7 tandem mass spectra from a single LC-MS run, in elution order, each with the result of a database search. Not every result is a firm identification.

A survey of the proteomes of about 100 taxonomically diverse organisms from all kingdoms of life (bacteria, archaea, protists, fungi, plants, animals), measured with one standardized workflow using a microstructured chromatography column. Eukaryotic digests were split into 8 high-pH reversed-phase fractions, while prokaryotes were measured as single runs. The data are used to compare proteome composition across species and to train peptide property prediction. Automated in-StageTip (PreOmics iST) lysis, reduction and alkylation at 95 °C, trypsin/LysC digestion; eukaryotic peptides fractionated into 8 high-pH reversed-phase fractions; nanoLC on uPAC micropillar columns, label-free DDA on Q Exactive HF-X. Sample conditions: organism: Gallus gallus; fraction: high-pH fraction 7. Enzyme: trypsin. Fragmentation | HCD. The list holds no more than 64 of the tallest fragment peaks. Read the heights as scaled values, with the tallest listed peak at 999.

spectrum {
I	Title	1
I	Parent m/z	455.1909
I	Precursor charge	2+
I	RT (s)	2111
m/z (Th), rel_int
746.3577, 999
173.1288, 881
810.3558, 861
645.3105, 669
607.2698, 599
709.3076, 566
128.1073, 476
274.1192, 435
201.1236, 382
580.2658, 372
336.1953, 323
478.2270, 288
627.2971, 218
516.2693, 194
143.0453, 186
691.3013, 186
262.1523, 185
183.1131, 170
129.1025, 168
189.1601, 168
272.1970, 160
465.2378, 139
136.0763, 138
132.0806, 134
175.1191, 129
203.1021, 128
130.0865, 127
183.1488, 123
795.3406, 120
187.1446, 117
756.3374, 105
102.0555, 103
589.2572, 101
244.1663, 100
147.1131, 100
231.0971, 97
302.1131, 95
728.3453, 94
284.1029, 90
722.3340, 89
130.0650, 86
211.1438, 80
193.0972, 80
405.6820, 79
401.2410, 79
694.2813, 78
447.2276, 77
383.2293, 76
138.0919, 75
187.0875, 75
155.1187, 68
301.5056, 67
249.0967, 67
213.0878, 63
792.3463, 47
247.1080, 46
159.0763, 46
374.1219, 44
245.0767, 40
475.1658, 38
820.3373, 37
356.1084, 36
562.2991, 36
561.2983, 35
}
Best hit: DWESESR with an M+1 precursor (prob. 0.95)
Matched intensity: 17% | Protein match: Golgin B1 (GOLGB1, A0A8V0XQ47) | Species: Gallus gallus | Precursor neutral mass: 908.367 Da (M+1 peak) | Stretches of unproven order: D1-W2, S4-E5
Peak assignments: 607.27 y5, 274.12 a2, 478.23 y4, 262.15 y2, 175.12 y1, 102.06 imm. E, 589.26 y5-H2O, 302.11 b2, 284.10 b2-H2O

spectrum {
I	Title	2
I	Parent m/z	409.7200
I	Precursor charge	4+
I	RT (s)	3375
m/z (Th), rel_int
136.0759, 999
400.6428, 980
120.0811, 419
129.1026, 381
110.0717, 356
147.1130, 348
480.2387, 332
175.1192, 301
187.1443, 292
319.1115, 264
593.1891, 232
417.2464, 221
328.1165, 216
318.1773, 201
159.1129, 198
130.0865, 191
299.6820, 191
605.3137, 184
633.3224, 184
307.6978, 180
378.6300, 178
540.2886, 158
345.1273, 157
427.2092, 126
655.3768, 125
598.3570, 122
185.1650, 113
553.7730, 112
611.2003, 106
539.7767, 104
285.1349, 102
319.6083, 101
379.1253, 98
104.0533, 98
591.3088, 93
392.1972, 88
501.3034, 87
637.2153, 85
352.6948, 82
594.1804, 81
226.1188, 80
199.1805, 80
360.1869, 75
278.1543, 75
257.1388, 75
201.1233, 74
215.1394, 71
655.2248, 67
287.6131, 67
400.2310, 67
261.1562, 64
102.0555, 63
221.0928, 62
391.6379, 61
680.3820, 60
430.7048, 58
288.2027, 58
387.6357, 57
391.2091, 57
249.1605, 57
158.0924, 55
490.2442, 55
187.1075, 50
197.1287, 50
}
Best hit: VLK[Carbamidomethyl]DHGHDFLVGNK (prob. 0.15); else VLKDHGH[Carbamidomethyl]DFLVGNK (prob. 0.10); else VLKDH[Carbamidomethyl]GHDFLVGNK (prob. 0.05); else [Carbamidomethyl]-VLKDHGHDFLVGNK (prob. 0.05)
Precursor neutral mass: 1634.851 Da
Peak assignments, assuming the first: 120.08 imm. F, 129.10 y1-H2O, 110.07 imm. H, 147.11 y1, 480.24 b8²⁺, 417.25 y4, 318.18 y3, 130.09 y1-NH3, 185.17 a2, 553.77 b9²⁺, 261.16 y2

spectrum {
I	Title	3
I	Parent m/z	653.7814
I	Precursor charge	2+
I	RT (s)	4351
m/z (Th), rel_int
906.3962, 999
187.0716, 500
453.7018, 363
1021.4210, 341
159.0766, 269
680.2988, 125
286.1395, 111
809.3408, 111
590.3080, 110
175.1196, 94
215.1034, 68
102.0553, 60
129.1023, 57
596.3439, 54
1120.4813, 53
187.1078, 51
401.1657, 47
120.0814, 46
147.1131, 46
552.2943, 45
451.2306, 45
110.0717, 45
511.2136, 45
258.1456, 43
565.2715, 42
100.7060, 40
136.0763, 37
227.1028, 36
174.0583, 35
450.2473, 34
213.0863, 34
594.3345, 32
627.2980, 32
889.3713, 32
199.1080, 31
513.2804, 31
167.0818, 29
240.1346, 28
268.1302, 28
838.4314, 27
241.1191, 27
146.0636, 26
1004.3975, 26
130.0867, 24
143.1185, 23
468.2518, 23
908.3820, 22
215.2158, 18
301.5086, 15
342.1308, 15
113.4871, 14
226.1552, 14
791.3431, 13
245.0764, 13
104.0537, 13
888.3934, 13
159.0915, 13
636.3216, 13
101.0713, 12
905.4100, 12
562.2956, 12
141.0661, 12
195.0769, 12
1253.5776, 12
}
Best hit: DAVDPEN[Deamidated]DFQR (prob. 0.75); else DAVDPENDFQ[Deamidated]R (prob. 0.25)
Protein match: EBNA1 binding protein 2 (EBNA1BP2, A0A8V0ZNT5) | Species: Gallus gallus | Precursor neutral mass: 1305.548 Da
Peak assignments, assuming the first: 906.40 y7, 187.07 b2, 453.70 y7²⁺, 1021.42 y8, 159.08 a2, 680.30 y5, 286.14 b3, 809.34 y6, 175.12 y1, 215.10 int(VD), 102.06 imm. E, 1120.48 y9, 187.11 int(VD-CO), 401.17 b4, 120.08 imm. F, 511.21 y8²⁺, 258.15 a3, 565.27 y4, 227.10 int(PE), 450.25 y3, 213.09 int(DP), 889.37 y7-NH3, 199.11 int(PE-CO), 268.13 b3-H2O, 342.13 int(DPE), 245.08 int(EN[Deamidated]), 888.39 y7-H2O, 101.07 imm. Q

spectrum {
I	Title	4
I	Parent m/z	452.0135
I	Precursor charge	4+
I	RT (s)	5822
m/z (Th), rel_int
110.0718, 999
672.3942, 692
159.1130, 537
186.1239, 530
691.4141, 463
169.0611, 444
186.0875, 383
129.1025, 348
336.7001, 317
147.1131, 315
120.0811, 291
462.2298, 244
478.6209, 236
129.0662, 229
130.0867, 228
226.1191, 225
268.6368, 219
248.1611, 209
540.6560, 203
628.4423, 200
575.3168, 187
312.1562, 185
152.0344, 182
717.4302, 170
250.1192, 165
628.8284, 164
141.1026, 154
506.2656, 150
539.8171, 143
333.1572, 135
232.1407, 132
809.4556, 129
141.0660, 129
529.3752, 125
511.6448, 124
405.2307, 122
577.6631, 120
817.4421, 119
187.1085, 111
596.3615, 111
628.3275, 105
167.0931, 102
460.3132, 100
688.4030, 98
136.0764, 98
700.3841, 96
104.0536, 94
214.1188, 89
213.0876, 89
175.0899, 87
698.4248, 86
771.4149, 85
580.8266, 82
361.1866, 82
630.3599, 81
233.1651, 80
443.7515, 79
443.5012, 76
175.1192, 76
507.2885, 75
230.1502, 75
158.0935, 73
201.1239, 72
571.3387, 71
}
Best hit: GQSVGK[Carbamidomethyl]LGVLHPDVITK (prob. 0.70)
Precursor neutral mass: 1804.025 Da
Peak assignments: 110.07 imm. H, 672.39 y6, 159.11 int(SV-CO), 169.06 b2-NH3, 186.09 b2, 129.10 y1-H2O, 336.70 y6²⁺, 147.11 y1, 478.62 y13³⁺, 130.09 y1-NH3, 248.16 y2, 540.66 y15³⁺, 312.16 int(PDV), 717.43 y13²⁺, 539.82 y10²⁺, 809.46 y7, 511.64 y14³⁺, 405.23 y7²⁺, 187.11 int(SV), 596.36 y11²⁺, 460.31 y4, 213.09 int(PD), 230.15 y2-H2O, 158.09 a2

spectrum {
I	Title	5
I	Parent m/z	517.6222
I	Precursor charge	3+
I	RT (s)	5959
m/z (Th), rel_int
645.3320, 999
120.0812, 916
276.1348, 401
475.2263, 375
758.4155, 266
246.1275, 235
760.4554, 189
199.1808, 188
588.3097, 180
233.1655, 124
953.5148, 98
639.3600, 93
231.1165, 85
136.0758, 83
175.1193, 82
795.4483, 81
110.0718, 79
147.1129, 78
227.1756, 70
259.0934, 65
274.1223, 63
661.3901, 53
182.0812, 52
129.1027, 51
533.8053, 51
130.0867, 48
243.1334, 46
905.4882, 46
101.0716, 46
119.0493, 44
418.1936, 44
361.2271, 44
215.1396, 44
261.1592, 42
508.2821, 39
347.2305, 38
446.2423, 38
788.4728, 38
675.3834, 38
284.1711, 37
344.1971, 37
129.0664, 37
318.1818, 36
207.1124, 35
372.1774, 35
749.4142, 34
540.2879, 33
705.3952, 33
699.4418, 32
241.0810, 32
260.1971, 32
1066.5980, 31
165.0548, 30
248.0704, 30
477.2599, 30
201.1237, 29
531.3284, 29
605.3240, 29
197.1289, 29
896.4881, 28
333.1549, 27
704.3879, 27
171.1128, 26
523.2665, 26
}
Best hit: LLEELGTGVVQQHK (prob. 0.99)
Matched intensity: 17% | Protein match: HEAT repeat-containing protein 6 (HEATR6, A0A8V1AKP8) | Species: Gallus gallus | Precursor neutral mass: 1549.845 Da | Stretches of unproven order: G8-V9
Peak assignments: 199.18 a2, 953.51 y9, 639.36 y5, 795.45 y7, 110.07 imm. H, 147.11 y1, 227.18 b2, 129.10 y1-H2O, 533.81 y10²⁺, 130.09 y1-NH3, 101.07 imm. Q, 284.17 y2, 540.29 y4, 1066.60 y10, 477.26 y9²⁺, 896.49 y8, 523.27 y4-NH3

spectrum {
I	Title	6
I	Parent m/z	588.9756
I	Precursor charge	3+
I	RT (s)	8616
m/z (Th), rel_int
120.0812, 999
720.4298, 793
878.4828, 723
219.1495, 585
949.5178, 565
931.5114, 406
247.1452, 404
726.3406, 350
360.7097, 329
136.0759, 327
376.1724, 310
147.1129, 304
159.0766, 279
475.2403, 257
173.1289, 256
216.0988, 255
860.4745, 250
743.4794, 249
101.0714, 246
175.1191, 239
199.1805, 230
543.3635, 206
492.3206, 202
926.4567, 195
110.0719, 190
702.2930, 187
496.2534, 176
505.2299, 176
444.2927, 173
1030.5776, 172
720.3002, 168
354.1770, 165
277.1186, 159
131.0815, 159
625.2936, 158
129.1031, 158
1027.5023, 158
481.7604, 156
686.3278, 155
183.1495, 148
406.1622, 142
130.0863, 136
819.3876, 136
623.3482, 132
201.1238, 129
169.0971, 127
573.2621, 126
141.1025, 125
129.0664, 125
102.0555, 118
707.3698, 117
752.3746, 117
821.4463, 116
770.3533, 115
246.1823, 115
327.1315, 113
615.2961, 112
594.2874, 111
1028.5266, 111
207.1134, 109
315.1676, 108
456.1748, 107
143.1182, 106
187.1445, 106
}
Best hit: SALPAGQLTSLTEYASR (prob. 0.90)
Matched intensity: 17% | Precursor neutral mass: 1763.905 Da | Termini: one end was not made by the enzyme | Stretches of unproven order: S1-A2, L3-L8, S10-L11, Y14-S16
Peak assignments: 726.34 y6, 136.08 imm. Y, 159.08 b2, 101.07 imm. Q, 175.12 y1, 926.46 y8, 496.25 y4, 131.08 a2, 625.29 y5, 1027.50 y9, 102.06 imm. E, 821.45 b9-H2O

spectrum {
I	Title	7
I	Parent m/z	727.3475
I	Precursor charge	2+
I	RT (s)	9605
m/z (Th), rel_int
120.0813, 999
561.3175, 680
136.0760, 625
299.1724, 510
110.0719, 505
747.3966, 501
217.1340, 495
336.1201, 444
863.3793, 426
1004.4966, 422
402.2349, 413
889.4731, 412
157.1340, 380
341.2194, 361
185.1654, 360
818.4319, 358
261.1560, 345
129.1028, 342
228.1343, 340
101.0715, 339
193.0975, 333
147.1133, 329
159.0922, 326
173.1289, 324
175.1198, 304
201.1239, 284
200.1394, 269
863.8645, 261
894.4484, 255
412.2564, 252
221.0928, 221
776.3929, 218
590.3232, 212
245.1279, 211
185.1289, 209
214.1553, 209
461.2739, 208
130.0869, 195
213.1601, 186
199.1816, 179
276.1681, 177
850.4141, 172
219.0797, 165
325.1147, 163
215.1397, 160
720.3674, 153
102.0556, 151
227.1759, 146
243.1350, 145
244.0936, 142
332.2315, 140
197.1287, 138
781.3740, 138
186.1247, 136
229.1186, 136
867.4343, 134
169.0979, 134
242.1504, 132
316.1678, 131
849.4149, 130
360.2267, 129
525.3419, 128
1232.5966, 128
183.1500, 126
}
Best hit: GYDLDAAWPAFAR with an M+1 precursor (prob. 0.99)
Matched intensity: 33% | Protein match: FYVE and coiled-coil domain-containing protein 1 (FYCO1, A0A8V0Z2G0) | Species: Gallus gallus | Precursor neutral mass: 1452.680 Da (M+1 peak) | Stretches of unproven order: G1-Y2, P9-A12
Peak assignments: 120.08 imm. F, 561.32 y5, 136.08 imm. Y, 747.40 y6, 336.12 b3, 1004.50 y9, 889.47 y8, 818.43 y7, 193.10 a2, 159.09 imm. W, 175.12 y1, 221.09 b2, 316.17 int(PAF), 1232.60 y11